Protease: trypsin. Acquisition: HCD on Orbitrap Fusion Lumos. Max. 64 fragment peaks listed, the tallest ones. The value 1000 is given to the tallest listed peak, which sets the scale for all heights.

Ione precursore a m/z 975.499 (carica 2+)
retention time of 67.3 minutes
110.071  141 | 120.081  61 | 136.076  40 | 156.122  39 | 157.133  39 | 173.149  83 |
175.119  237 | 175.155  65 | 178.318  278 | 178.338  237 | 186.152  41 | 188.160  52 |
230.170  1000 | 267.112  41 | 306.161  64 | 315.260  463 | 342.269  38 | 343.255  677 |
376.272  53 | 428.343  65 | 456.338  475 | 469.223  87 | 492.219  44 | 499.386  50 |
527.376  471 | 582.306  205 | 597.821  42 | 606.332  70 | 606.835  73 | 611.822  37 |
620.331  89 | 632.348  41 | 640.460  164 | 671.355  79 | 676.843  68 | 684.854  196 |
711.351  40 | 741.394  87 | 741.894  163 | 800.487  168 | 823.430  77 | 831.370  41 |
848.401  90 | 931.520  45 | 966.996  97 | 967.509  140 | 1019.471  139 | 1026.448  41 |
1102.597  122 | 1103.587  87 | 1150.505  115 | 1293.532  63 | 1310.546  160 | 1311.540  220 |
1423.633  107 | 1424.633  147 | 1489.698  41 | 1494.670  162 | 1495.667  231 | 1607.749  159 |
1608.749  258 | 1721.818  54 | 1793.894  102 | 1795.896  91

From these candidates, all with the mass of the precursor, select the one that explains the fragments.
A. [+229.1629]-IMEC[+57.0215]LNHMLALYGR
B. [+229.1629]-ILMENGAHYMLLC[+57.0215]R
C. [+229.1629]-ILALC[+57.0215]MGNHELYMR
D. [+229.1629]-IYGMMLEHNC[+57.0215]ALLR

Answer: C
For the b and y ions, the match counts are 3 for A, 5 for B, 22 for C and 4 for D.

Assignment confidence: 0.99
Fragment assignments: 110.071 is H immonium | 136.076 is Y immonium | 175.119 is y1 | 230.170 is cleaved tag | 306.161 is y2 | 315.260 is a1 | 343.255 is b1 | 428.343 is a2 | 456.338 is b2 | 469.223 is y3 | 499.386 is a3 | 527.376 is b3 | 582.306 is y4 | 611.822 is b9-NH3++ | 620.331 is b9++ | 640.460 is b4 | 684.854 is b10++ | 711.351 is y5 | 741.394 is b11++ | 800.487 is b5 | 831.370 is y6-NH3 | 848.401 is y6 | 931.520 is b6 | 966.996 is prec-NH3++ | 1019.471 is y8 | 1102.597 is b8 | 1150.505 is y9 | 1293.532 is y10-NH3 | 1310.546 is y10 | 1311.540 is y10 isotope | 1423.633 is y11 | 1424.633 is y11 isotope | 1494.670 is y12 | 1495.667 is y12 isotope | 1607.749 is y13 | 1608.749 is y13 isotope